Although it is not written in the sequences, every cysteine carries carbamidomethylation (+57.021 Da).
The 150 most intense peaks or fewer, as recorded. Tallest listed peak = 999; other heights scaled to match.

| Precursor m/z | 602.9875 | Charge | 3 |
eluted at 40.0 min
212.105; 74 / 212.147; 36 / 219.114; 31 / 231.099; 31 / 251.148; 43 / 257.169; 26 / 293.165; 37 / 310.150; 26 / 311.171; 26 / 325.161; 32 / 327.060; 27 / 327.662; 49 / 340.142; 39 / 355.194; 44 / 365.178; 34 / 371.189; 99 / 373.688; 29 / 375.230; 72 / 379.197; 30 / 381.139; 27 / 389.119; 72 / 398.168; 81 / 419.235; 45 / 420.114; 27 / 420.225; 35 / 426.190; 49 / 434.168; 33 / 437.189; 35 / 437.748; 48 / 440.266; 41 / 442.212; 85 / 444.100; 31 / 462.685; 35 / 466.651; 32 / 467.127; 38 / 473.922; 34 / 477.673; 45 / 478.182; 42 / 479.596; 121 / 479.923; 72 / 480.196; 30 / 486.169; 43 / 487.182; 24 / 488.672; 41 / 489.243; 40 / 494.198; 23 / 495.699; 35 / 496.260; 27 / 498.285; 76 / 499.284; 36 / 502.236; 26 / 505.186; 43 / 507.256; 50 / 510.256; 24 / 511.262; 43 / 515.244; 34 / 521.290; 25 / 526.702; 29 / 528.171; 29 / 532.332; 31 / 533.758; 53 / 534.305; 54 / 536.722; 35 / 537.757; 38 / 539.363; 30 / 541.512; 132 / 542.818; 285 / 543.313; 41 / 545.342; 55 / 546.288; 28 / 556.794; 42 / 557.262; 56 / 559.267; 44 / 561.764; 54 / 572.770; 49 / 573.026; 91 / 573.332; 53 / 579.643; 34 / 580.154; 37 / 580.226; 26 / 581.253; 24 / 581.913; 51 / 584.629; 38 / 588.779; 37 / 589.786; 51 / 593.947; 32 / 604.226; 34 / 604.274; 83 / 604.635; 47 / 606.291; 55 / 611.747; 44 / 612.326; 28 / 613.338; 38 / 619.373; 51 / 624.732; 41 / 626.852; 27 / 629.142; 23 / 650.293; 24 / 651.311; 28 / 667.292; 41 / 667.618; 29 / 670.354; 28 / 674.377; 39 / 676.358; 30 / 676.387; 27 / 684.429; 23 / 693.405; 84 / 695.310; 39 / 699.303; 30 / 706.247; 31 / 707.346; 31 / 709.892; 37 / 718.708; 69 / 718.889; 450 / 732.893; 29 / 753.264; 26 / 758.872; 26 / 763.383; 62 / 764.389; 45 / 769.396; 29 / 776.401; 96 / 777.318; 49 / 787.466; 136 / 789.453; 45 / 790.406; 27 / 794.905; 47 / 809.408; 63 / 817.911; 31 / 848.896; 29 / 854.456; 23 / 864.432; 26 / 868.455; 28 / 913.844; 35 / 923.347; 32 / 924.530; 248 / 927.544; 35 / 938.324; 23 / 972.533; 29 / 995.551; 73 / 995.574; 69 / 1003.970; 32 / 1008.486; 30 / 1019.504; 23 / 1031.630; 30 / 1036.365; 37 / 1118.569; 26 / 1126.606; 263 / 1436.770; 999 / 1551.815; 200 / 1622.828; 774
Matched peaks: 375.230 is y(3), 545.342 is y(5), 674.377 is y(6), 787.466 is y(7), 924.530 is y(8), 995.574 is y(9), 498.285 is y(9)^2+, 1126.606 is y(10), 613.338 is y(11)^2+, 670.354 is y(12)^2+, 1436.770 is y(13), 718.889 is y(13)^2+, 1551.815 is y(14), 776.401 is y(14)^2+, 1622.828 is y(15), 868.455 is y(16)^2+, 371.189 is b(4), 709.892 is y(13)-H2O^2+, 502.236 is b(10)-NH3^2+, 651.311 is b(13)-H2O^2+, 758.872 is b(15)-NH3^2+, 212.105 is internal-PN, 251.148 is internal-HL, 311.171 is internal-PNV, 340.142 is internal-MAH, 398.168 is internal-ADPN, 442.212 is internal-PNVM
Peptide candidates:
1. ALADPNVMAHLEGLTVR (0.99)
Mods: none
Calculated mass: 1805.9458 Da
Precursor error: -2.8 ppm
Cleavages seen: 13 of 16
Protein: Leucine--tRNA ligase (leuS, B8GW27)
Protein positions: 830-846
Precursor neutral mass: 1805.941 Da

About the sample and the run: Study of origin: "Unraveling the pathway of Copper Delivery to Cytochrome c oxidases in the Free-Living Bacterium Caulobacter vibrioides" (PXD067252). Derived from Caulobacter vibrioides NA1000. The study examines how Caulobacter vibrioides delivers copper to its aa3-type and cbb3-type cytochrome c oxidases, including the roles of the FixI ATPase, the PccA chaperone, CtaG and the outer membrane receptor TccA. Label-free proteomics compared whole-cell proteomes of wild type and Cu-trafficking or oxidase mutants, and of cells grown aerobically or microaerobically in PYE medium. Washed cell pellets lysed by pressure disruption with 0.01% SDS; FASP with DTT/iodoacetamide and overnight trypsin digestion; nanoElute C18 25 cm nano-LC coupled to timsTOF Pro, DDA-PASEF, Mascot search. Recorded for this sample: strain: NA1000; material: whole cells. The peptides result from digestion with trypsin. Recorded on timsTOF Pro.